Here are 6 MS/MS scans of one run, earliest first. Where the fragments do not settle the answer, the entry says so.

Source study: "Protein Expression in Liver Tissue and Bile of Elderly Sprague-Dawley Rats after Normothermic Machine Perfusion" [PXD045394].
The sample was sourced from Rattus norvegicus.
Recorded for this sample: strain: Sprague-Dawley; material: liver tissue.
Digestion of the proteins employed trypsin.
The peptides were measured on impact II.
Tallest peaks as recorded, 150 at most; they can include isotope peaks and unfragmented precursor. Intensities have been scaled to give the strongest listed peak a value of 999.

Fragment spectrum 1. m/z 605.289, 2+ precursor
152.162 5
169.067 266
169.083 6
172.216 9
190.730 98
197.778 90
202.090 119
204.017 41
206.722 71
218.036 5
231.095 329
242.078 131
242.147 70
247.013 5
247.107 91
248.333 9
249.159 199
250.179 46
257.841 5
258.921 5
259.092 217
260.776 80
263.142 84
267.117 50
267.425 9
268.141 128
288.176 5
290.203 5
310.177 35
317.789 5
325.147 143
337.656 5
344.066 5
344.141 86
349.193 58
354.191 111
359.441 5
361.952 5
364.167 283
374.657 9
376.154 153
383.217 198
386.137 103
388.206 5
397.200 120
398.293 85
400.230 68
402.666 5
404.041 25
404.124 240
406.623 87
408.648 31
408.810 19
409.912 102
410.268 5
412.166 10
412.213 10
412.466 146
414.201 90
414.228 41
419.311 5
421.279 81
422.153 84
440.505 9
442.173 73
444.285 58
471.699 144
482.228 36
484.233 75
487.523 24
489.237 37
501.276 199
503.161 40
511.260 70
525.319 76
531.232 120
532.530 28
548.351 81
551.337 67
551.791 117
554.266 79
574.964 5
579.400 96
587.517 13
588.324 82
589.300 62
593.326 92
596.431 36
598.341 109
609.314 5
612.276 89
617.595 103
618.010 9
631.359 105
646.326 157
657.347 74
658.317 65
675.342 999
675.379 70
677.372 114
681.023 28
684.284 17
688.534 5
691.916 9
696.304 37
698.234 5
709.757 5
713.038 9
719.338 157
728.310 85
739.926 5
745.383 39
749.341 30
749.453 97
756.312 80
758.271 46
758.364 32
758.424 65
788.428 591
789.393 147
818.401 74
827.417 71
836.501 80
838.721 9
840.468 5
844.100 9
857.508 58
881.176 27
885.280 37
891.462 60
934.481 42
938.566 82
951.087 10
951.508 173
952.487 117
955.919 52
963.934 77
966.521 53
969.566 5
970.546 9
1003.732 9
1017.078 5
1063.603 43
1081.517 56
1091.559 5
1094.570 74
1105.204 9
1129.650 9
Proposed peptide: EEYLSSTPQR 98%
Explained intensity: 26%
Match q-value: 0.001
Cleavage: one end was not made by the enzyme
Matched peaks:
675.34	y6
788.43	y7
231.10	a2
259.09	b2
501.28	y4
951.51	y8
414.20	int STPQ
422.15	b3
400.23	y3
658.32	y6-NH3
934.48	y8-NH3

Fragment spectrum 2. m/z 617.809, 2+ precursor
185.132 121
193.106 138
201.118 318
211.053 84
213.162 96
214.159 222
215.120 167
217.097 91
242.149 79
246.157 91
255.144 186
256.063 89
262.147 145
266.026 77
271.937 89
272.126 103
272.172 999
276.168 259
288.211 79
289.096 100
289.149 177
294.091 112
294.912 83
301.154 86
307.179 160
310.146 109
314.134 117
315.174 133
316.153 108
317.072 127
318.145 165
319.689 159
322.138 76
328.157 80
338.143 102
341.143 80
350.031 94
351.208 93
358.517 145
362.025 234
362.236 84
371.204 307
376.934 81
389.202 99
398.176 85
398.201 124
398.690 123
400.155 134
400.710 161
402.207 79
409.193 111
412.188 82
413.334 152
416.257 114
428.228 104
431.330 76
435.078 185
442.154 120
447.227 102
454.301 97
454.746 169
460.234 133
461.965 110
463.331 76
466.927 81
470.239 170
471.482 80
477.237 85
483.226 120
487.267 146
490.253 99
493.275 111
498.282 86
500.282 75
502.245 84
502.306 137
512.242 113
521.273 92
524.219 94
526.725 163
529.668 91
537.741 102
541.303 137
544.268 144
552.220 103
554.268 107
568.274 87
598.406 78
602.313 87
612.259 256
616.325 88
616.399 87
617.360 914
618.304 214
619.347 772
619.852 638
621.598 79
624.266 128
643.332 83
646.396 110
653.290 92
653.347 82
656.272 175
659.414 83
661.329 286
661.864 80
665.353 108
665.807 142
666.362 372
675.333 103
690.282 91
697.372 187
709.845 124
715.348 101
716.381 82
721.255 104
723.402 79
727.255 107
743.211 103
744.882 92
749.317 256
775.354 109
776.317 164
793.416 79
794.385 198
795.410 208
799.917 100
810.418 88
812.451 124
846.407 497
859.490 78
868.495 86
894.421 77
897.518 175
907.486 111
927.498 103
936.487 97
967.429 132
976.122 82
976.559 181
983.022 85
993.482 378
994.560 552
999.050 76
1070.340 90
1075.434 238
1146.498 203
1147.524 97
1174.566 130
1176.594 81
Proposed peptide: QIFANSVDNAR 60%
Matched peaks:
846.41	y8
993.48	y9
371.20	b3-H2O
661.33	b6
214.16	a2
246.16	y2
643.33	b6-H2O
242.15	b2

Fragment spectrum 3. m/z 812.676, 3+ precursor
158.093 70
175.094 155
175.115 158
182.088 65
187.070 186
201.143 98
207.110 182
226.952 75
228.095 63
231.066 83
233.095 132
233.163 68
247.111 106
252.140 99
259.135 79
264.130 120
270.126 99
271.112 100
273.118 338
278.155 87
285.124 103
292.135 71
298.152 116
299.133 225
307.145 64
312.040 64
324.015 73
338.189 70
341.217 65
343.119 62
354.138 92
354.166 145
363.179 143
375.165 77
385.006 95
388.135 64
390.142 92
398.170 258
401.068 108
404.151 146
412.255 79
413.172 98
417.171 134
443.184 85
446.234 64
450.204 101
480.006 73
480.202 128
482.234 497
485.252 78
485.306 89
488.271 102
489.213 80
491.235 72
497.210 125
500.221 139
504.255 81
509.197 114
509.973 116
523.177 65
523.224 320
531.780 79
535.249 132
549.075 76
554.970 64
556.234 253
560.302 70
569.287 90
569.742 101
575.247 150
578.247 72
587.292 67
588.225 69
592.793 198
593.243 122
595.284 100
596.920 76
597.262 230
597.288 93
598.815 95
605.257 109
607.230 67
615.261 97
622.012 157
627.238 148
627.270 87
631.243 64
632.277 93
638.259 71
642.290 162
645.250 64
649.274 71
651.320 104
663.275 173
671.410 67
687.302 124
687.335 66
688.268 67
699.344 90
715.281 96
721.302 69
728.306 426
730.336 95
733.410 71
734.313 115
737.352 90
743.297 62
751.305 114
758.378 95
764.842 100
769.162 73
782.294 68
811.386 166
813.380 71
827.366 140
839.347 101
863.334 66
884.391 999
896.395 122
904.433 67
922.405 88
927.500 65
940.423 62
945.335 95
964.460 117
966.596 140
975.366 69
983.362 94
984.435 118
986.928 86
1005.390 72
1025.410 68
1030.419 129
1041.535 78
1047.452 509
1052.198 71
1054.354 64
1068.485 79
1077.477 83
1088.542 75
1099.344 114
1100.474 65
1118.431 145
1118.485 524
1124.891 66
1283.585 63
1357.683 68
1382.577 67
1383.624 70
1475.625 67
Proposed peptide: SGQMFSTGSGNTYAYGVMDSGYR 90%
Explained intensity: 27%
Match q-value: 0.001
Cleavage: one end was not made by the enzyme
Matched peaks:
884.39	y8
1118.49	y10
1047.45	y9
482.23	y4
728.31	y6
273.12	b3
398.17	int YAY
597.26	y5
299.13	y5^2
175.12	y1
827.37	y7
1030.42	y9-NH3
632.28	y11-H2O^2
638.26	b6
158.09	y1-NH3
721.30	b7-H2O
1100.47	y10-H2O

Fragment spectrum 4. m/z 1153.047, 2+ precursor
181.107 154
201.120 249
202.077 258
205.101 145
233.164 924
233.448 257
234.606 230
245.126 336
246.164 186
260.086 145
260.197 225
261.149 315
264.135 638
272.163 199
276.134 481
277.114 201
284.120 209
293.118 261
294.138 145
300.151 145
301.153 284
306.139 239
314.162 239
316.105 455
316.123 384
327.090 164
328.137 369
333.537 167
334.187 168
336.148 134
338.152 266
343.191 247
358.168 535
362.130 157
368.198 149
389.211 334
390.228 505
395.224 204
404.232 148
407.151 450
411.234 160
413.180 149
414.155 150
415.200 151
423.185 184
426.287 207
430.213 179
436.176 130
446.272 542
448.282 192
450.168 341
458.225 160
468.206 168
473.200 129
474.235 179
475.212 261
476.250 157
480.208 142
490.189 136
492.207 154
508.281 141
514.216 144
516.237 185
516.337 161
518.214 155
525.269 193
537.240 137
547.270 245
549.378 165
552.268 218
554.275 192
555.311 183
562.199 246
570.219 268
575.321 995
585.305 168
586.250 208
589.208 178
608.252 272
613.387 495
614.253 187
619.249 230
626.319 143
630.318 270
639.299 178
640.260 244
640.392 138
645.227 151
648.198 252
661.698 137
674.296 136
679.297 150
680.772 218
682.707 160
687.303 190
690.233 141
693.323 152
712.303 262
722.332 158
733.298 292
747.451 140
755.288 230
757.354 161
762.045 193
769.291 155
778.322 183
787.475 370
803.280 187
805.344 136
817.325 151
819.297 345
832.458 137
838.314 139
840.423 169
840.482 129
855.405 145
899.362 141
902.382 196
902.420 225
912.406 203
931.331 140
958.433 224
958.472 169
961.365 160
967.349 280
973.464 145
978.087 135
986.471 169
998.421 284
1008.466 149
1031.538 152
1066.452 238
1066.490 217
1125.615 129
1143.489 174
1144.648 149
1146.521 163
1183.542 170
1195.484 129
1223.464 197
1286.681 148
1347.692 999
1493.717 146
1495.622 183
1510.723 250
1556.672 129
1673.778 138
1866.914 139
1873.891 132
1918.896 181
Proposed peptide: LFQYENYGSTAEDIVEWLK 50%
Matched peaks:
1347.69	y12
575.32	y4
233.16	a2
446.27	y3
787.48	y6
998.42	b8-NH3
1510.72	y13
260.20	y2
958.43	b7
1031.54	y8
1493.72	y13-NH3

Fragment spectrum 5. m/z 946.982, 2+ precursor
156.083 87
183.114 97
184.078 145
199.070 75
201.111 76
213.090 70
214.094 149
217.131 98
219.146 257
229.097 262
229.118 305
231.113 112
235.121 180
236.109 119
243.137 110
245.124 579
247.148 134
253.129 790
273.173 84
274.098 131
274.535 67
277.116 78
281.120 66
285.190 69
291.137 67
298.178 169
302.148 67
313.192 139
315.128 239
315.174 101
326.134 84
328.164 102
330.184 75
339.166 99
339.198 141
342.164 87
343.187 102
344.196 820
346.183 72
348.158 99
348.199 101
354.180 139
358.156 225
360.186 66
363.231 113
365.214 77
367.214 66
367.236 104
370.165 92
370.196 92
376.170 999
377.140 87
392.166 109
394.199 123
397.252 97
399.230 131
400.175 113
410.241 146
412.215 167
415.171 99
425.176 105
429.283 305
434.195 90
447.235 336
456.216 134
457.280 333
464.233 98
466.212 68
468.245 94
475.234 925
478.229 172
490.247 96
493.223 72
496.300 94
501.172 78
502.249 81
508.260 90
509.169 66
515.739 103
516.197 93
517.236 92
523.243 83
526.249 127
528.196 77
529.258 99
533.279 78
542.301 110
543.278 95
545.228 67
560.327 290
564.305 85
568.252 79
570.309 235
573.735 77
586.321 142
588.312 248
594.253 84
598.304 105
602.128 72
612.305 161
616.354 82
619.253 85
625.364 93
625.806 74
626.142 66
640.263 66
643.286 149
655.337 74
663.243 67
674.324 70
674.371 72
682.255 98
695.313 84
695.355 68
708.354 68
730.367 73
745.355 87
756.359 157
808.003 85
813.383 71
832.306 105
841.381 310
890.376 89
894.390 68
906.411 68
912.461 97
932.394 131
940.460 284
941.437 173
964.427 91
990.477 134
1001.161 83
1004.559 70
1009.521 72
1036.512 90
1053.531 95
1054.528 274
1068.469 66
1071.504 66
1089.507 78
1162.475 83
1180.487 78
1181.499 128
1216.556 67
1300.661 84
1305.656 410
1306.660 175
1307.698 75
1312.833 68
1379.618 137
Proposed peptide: MPFVIPSINWGGEVIPH 55%
Matched peaks:
376.17	b3
475.23	b4
344.20	int PFV
253.13	y2
1305.66	y12
457.28	int PFVI
560.33	a5
229.10	b2
588.31	b5
570.31	b5-H2O
358.16	b3-H2O
1306.66	y12 isotope
412.22	int PSIN
990.48	y9-H2O
348.20	y3-H2O
415.17	int NWGG
708.35	y7

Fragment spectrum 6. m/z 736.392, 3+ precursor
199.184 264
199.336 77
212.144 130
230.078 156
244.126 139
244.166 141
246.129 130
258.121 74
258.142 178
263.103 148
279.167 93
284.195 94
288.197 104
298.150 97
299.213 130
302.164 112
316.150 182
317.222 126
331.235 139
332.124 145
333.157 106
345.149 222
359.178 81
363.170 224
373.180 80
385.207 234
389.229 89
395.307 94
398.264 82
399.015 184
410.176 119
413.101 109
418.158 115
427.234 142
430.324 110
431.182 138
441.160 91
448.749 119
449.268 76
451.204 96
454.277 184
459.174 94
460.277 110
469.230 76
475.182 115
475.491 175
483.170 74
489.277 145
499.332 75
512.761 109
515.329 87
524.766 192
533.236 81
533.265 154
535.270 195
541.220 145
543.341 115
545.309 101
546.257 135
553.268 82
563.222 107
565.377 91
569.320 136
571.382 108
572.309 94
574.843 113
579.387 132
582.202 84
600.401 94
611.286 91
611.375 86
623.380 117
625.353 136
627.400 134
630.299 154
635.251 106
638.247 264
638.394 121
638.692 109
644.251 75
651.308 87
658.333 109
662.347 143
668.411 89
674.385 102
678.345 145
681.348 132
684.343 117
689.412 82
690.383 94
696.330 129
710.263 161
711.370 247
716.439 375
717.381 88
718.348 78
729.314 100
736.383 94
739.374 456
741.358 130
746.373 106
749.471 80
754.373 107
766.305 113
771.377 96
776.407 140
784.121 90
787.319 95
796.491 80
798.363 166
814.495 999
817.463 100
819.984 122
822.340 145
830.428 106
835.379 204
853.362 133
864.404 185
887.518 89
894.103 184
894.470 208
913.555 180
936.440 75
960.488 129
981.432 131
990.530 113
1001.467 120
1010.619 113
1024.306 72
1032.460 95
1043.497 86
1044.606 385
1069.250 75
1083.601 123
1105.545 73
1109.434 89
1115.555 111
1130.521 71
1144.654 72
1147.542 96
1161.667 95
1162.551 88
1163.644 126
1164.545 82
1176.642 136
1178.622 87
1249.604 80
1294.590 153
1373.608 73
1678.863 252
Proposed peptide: IIGIN[Deamidated]GDFFANMVVDAVLAVK 25%
Matched peaks:
814.50	y8
1044.61	y10
1678.86	y16-NH3
913.56	y9
1294.59	b12
569.32	b6
960.49	b9-H2O
317.22	y3
684.34	b7
284.20	b3
736.38	precursor^3
600.40	y6
796.49	y8-H2O